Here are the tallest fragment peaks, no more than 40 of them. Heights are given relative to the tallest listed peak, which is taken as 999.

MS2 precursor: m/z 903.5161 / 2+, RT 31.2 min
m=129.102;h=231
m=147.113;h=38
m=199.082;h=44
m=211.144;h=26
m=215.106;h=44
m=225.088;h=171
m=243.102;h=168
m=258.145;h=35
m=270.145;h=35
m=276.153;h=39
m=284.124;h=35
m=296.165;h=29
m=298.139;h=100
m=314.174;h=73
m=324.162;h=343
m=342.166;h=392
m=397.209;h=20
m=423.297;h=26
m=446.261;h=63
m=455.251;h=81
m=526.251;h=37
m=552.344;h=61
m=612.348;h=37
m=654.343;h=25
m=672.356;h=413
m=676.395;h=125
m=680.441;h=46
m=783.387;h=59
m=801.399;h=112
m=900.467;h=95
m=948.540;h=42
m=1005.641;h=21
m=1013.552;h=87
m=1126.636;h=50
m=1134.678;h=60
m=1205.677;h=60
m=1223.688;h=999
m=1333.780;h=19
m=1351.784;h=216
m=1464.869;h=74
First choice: [Delta:H(2)C(2)]-DTVIKPLLVEPEGLEK
Estimated probability: 85%
Calculated mass: 1805.0186 Da
Precursor mass error: -0.5 ppm
Bonds covered: 11 of 15
Protein: Alpha-2-macroglobulin (A2M, P01023)
Residues: 897-912
Observed mass: 1805.018 Da
Peak annotations: y1-H2O 129.102, y1 147.113, int PL 211.144, b2-H2O 225.088, y2-H2O 258.145, y2 276.153, int PEG 284.124, a3 314.174, b3 342.166, int PEGL 397.209, int PLLV 423.297, y4 446.261, b4 455.251, int PEGLE 526.251, int PLLVE 552.344, y11++ 612.348, y6-H2O 654.343, y6 672.356, y12++ 676.395, y7-H2O 783.387, y7 801.399, y8 900.467, b9 1005.641, y9 1013.552, y10 1126.636, b10 1134.678, y11-H2O 1205.677, y11 1223.688, y12-H2O 1333.780, y12 1351.784, y13 1464.869

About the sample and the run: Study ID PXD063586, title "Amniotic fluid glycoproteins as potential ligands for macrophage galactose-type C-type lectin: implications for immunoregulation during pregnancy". organism=Homo sapiens. Recorded for this sample: material: amniotic fluid. Digested with trypsin. Instrument: Orbitrap Exploris 480.